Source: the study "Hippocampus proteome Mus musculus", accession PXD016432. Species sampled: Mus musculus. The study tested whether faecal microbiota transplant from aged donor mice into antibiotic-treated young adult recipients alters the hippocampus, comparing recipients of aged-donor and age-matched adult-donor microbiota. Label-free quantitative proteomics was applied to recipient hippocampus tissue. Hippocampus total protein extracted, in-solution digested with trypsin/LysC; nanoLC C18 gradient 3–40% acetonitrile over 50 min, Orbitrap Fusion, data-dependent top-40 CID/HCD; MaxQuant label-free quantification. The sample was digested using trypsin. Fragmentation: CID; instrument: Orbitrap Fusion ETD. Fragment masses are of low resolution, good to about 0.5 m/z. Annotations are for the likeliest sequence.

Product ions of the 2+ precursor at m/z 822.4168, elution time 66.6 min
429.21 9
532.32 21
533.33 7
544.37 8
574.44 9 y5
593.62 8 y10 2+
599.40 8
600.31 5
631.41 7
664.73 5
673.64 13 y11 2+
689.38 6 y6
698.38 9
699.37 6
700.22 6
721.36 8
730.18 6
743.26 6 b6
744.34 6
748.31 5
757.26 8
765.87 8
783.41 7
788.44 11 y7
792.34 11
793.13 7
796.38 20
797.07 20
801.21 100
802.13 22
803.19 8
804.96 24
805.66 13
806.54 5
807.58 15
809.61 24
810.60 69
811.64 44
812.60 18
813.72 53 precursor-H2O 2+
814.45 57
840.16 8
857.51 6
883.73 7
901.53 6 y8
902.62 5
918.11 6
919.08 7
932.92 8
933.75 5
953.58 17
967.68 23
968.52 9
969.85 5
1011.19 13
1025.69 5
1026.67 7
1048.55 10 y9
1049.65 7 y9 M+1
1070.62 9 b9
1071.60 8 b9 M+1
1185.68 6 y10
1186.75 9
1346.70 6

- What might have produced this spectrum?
  [+43.0058]-AALC[+57.0215]HFIVDELNAK
Match probability: 85%
Close rivals: another sequence or form, probability 15%